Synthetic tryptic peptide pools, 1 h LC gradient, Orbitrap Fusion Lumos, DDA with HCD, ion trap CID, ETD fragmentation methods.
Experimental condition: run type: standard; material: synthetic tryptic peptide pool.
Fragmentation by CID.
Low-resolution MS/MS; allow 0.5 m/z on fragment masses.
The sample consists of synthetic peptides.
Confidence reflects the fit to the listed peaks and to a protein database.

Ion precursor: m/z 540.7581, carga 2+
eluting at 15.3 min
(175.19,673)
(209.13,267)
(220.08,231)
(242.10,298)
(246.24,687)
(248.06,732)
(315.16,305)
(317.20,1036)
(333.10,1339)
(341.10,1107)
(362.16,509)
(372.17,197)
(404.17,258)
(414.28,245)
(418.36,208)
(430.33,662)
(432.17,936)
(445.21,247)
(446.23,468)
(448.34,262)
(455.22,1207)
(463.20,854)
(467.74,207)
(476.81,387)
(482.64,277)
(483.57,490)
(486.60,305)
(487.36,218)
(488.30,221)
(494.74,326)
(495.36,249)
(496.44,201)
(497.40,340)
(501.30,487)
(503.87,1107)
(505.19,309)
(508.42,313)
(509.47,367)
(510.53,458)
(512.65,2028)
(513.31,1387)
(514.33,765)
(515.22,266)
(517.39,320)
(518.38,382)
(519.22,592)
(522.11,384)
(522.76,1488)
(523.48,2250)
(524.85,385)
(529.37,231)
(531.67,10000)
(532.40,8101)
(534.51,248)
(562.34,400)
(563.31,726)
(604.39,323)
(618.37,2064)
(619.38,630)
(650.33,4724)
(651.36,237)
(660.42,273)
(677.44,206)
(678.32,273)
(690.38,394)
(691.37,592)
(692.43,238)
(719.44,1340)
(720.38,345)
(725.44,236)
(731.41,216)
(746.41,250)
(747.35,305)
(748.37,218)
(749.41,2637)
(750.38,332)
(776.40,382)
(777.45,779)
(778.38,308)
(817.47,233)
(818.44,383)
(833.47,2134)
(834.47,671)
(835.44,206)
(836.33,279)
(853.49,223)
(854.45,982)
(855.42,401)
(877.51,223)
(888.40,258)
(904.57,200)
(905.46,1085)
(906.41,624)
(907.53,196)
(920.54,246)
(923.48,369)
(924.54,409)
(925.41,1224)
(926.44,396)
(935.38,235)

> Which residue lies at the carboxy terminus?
R (arginine).

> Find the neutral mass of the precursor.
1079.502 Da, obtained as 2 × (m/z − 1.00728).

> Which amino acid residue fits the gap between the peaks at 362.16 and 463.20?
Gap: 101.04 | Match: threonine (T) | Residue mass: 101.05

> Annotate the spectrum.
y1 = 175.19, y2 = 246.24, y3 = 317.20, y4 = 430.33, y6 = 618.37, y7 = 719.44, y8 = 833.47, y9 = 920.54, b2 = 248.06, b3 = 362.16, b4 = 463.20, y5-H2O = 513.31, b4-H2O = 445.21, b4-NH3 = 446.23, b7-H2O = 746.41, b7-NH3 = 747.35, b8-H2O = 817.47, b9-H2O = 888.40, a2 = 220.08, precursor-H2O^2 = 531.67, y6 13C = 619.38, y7 13C = 720.38, y8 13C = 834.47

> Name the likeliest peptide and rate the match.
C[Carbamidomethyl]SNTSTLAAR
Match confidence: 99%

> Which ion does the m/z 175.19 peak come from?
That's y1 at m/z 175.19, in other words the last residue (R), charge 1+.

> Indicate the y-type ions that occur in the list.
y1, y2, y3, y4, y6, y7, y8 and y9.

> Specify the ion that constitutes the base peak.
Peak m/z 531.67 -> precursor-H2O^2: the whole peptide after loss of water.

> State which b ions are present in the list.
b2, b3 and b4.